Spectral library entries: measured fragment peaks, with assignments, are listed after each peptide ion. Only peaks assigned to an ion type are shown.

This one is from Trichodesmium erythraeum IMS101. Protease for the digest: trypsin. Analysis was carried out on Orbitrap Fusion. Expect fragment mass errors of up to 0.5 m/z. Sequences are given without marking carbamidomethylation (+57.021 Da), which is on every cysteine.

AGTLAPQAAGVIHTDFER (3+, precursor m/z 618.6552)
129.09	6	b2
157.17	6	y1-H2O
175.21	16	y1
212.16	23	b3-H2O
226.13	65	y3++
230.15	31	b3
315.21	11	a4
325.20	24	b4-H2O
343.20	18	b4
386.26	6	a5
396.21	27	b5-H2O
397.24	6	b5-H2O isotope
402.66	14	y6++
451.29	49	y3
452.21	6	y3 isotope
459.21	7	y7++
481.25	13	y13+++
537.25	9	y9++
566.25	16	y4
572.73	9	y10++
608.30	23	y11++
667.34	40	y5
668.26	13	y5 isotope
672.30	7	y12++
711.83	7	y13-H2O++
721.31	46	y13++
756.36	7	y14++
787.33	6	y6-NH3
804.34	87	y6
805.33	33	y6 isotope
917.42	71	y7
918.41	32	y7 isotope
1016.45	17	y8
1017.48	11	y8 isotope
1073.49	74	y9
1074.46	45	y9 isotope
1144.48	68	y10
1145.52	44	y10 isotope
1215.55	100	y11
1216.54	62	y11 isotope
1343.62	10	y12
1344.59	10	y12 isotope
Estimated probability: 99%

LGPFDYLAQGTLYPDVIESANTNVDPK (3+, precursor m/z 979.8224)
136.09	65	imm(Y)
226.10	24	y2-H2O
244.11	100	y2
341.18	26	y3-H2O
359.20	33	y3
397.17	27	b4-H2O
415.11	20	b4
512.20	19	b5-H2O
530.23	27	b5
554.29	26	y5-H2O
555.27	30	y5-NH3
572.28	28	y5
673.35	25	y6
675.26	21	b6-H2O
693.27	22	b6
787.36	53	y7
806.42	28	b7
831.32	23	y15++
858.43	29	y8
877.38	20	b8
928.41	35	y9-NH3
945.37	48	y9
1005.48	26	b9
1074.43	62	y10
1075.45	49	y10 isotope
1145.46	45	b11-H2O
1146.54	34	b11-H2O isotope
1187.53	35	y11
1498.62	21	y14
Estimated probability: 99%

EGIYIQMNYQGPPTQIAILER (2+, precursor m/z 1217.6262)
136.10	33	imm(Y)
175.17	17	y1
187.06	15	b2
300.15	35	b3
304.10	11	y2
417.24	29	y3
435.14	14	a4
445.12	15	b4-H2O
463.17	29	b4
530.24	14	y4
548.31	14	a5
576.24	13	b5
601.29	32	y5
1137.62	88	y10
1138.62	41	y10 isotope
1194.62	100	y11
1195.65	33	y11 isotope
1240.47	28	b10
1322.65	60	y12
1323.54	14	y12 isotope
1485.69	29	y13
1486.71	14	y13 isotope
1599.68	12	y14
1730.77	13	y15
Estimated probability: 99%

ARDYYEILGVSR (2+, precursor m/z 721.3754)
136.06	24	imm(Y)
157.10	20	y1-H2O
175.10	59	y1
211.10	51	b2-NH3
228.12	18	b2
326.09	39	b3-NH3
343.18	57	b3
418.15	43	y4
531.19	31	y5
644.41	68	y6
645.56	27	y6 isotope
770.32	20	a6
773.35	73	y7
774.36	26	y7 isotope
798.31	100	b6
799.37	34	b6 isotope
894.38	22	b7-NH3
911.36	30	b7
936.51	50	y8
1081.42	62	b9
1099.55	77	y9
1100.42	35	y9 isotope
1196.62	19	y10-H2O
1214.60	40	y10
Estimated probability: 99%

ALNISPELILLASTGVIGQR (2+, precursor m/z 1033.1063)
157.13	16	a2
175.10	11	y1
185.09	27	b2
299.12	59	b3
343.17	6	y3-NH3
360.18	16	y3
384.24	15	a4
412.25	12	b4
456.26	7	y4-NH3
471.19	6	a5
473.28	16	y4
481.22	6	b5-H2O
482.26	9	b5-NH3
499.26	19	b5
500.20	7	b5 isotope
612.23	6	y6-NH3
629.32	20	y6
630.34	6	y6 isotope
707.37	6	b7-H2O
730.41	16	y7
731.35	8	y7 isotope
817.42	64	y8
818.40	27	y8 isotope
821.44	7	b8-NH3
838.49	6	b8
888.47	73	y9
889.41	46	y9 isotope
951.52	7	b9
1001.52	65	y10
1114.62	80	y11
1115.59	50	y11 isotope
1227.66	38	y12
1228.72	30	y12 isotope
1340.79	11	y13
1469.75	6	y14
1566.81	86	y15
1567.82	100	y15 isotope
1653.87	35	y16
1654.85	44	y16 isotope
Estimated probability: 99%